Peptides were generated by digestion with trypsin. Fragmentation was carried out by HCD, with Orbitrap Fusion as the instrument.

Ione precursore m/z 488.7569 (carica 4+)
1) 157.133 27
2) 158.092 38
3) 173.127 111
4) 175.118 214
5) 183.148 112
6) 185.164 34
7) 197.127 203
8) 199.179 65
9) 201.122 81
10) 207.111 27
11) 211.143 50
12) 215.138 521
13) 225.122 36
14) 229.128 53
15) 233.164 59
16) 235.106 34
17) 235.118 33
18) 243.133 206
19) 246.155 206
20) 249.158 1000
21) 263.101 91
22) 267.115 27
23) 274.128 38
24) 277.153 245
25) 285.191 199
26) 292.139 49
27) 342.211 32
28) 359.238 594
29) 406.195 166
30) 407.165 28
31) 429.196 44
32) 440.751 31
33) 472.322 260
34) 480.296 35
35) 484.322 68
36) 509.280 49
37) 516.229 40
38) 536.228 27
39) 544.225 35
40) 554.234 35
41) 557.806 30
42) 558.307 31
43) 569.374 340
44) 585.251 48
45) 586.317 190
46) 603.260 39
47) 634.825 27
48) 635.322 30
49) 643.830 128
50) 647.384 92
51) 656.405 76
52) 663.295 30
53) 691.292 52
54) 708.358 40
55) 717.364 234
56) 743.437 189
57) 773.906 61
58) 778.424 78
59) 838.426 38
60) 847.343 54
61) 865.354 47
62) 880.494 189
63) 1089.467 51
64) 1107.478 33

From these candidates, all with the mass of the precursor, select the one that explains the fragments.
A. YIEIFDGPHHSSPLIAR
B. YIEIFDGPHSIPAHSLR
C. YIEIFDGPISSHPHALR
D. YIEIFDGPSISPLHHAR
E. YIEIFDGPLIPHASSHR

A

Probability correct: 99%
Marked peaks:
175.118 → y1
246.155 → y2
359.238 → y3
472.322 → y4
569.374 → y5
285.191 → y5++
656.405 → y6
743.437 → y7
880.494 → y8
440.751 → y8++
509.280 → y9++
557.806 → y10++
586.317 → y11++
643.830 → y12++
717.364 → y13++
773.906 → y14++
838.426 → y15++
277.153 → b2
406.195 → b3
158.092 → y1-NH3
229.128 → y2-NH3
342.211 → y3-NH3
634.825 → y12-H2O++
635.322 → y12-NH3++
708.358 → y13-H2O++
249.158 → a2
183.148 → int. PL-CO
211.143 → int. PL
215.138 → int. IE-CO
225.122 → int. IE-H2O
235.106 → int. FD-CO
235.118 → int. PH
243.133 → int. IE
263.101 → int. FD
292.139 → int. GPH
407.165 → int. DGPH
429.196 → int. GPHH
558.307 → y10++ 13C